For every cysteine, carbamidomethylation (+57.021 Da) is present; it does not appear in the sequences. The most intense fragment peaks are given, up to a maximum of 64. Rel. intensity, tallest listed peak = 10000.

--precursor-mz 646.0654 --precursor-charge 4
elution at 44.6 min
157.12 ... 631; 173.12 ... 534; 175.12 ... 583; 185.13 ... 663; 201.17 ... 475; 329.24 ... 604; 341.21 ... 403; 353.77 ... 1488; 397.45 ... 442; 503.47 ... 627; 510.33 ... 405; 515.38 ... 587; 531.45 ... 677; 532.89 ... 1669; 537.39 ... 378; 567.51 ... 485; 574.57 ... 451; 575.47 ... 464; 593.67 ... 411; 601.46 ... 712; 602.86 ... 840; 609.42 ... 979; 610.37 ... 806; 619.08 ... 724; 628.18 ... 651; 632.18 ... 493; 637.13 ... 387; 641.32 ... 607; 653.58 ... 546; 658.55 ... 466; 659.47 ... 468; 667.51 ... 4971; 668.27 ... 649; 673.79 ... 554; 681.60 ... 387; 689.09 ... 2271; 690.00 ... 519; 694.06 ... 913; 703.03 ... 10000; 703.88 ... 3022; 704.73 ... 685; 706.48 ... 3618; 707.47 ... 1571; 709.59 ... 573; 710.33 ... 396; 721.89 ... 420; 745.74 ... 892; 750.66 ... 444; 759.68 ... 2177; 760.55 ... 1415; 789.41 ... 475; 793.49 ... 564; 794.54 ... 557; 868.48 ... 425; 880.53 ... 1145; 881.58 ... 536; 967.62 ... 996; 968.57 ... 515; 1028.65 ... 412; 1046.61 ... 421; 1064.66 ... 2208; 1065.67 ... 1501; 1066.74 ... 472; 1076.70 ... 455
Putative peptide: SIQAHGDGSAHSANALPSSSPSSFLR
Chance of being right: 0.99
Share of listed intensity explained: 58%
Backbone bonds with an ion: 12 of 25
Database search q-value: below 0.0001
Observed mass: 2580.232 Da
Matched peaks:
b15²⁺ 703.03
b14²⁺ 667.51
y6 706.48
y10 1064.66
b16²⁺ 759.68
y10²⁺ 532.89
y6 iso1 707.47
y10 iso1 1065.67
y6²⁺ 353.77
y8 880.53
y9 967.62
y5 609.42
b15-H2O²⁺ 694.06
b3 329.24
y1 175.12
y7 793.49
y8 iso1 881.58
a2 173.12
y9 iso1 968.57
b2 201.17
y10-H2O 1046.61
b5 537.39

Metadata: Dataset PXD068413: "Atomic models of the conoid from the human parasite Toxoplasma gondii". Sample: Toxoplasma gondii. Isolated conoid preparation run on 12% Bis-Tris SDS-PAGE, lanes cut into three sections and pooled, in-gel trypsin digestion; 2 h gradient on C18 CSH nanocolumn, Orbitrap Eclipse OT-IT-HCD. The proteins had been digested by trypsin. Instrument used: Orbitrap Eclipse. Fragments were measured at unit resolution, so match them within 0.5 m/z.